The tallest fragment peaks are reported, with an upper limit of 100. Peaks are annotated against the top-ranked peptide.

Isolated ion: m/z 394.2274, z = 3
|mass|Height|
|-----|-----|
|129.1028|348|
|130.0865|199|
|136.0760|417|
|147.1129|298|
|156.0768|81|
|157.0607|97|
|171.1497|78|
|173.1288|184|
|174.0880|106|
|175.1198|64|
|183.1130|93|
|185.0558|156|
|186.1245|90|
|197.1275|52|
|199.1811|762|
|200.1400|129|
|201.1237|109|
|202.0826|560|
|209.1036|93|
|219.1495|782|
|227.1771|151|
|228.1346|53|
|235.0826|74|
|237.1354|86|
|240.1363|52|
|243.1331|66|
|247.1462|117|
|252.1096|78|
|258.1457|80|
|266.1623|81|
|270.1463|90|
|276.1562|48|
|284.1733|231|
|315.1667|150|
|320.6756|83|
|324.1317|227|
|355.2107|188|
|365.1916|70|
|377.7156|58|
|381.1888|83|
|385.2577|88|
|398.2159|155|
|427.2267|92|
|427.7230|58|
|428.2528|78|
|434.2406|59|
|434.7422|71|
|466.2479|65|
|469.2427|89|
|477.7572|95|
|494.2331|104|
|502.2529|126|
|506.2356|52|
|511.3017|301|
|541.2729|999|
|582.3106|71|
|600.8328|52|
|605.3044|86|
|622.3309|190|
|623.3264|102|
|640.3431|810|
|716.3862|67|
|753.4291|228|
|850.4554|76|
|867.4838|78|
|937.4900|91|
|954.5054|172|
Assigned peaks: 147.1129: y1 +K, 284.1733: y2 +H, 398.2159: y3 +N, 511.3017: y4 +L, 640.3431: y5 +E, 320.6756: y5 2+, 753.4291: y6 +I, 434.2406: y7 2+ +N, 954.5054: y8 +S, 477.7572: y8 2+, 227.1771: b2 +II, 428.2528: b4 +SN, 129.1028: y1-H2O, 130.0865: y1-NH3, 266.1623: y2-H2O, 381.1888: y3-NH3, 622.3309: y5-H2O, 850.4554: y7-NH3, 469.2427: y8-NH3 2+, 199.1811: a2, 315.1667: internal-ISN
Candidate: IISNIELNHK (prob. 0.99)
Formula: C52H89N15O16
Precursor error: -0.7 ppm
Intensity explained: 41%
Precursor neutral mass: 1179.660 Da
Order taken from the database: none

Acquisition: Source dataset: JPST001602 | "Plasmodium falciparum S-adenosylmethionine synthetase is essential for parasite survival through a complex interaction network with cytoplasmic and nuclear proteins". The sample: organism: Plasmodium falciparum; strain: NF54; extract: streptavidin pull-down of biotinylated proteins; method: nanoLC-MS/MS Orbitrap Exploris 480 DDA positive mode. The proteins were cleaved with trypsin. Fragmentation was done with HCD.